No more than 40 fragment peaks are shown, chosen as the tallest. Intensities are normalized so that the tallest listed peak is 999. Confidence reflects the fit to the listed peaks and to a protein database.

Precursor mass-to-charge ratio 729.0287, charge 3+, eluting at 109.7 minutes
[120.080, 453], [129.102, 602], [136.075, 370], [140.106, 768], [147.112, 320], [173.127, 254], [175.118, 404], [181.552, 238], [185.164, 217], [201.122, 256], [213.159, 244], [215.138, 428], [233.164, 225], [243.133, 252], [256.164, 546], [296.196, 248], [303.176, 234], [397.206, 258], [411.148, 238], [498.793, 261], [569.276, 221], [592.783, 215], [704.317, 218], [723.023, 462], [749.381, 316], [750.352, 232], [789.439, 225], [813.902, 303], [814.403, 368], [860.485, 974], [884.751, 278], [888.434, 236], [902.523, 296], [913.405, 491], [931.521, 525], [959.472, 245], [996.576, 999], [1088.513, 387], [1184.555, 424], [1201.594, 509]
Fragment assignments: 913.405 y7; 723.023 parent-H2O+++; 1184.555 y9; 175.118 y1; 814.403 y13++ iso1; 749.381 y12++; 813.902 y13++; 888.434 b8; 303.176 y2; 569.276 y4; 592.783 y9++
Suggested sequence: QTESLESLLSK[Propionyl]SQEHEQR
Match confidence: 40%
Close rivals: anything else (60%)
Measured neutral mass: 2184.064 Da

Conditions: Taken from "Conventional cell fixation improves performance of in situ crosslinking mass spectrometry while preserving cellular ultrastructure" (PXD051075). Organisms in this study: Escherichia coli and Homo sapiens. Conditions of this sample: strain: A549; material: cells; treatment: 4% formaldehyde fixation; dose: 1 mM labeling reagent; time: 30 min labeling; medium: Ham's F-12K with 10% FBS. Proteolytic enzyme: trypsin. The peptide ions were fragmented by HCD; the mass spectrometer was Orbitrap Eclipse.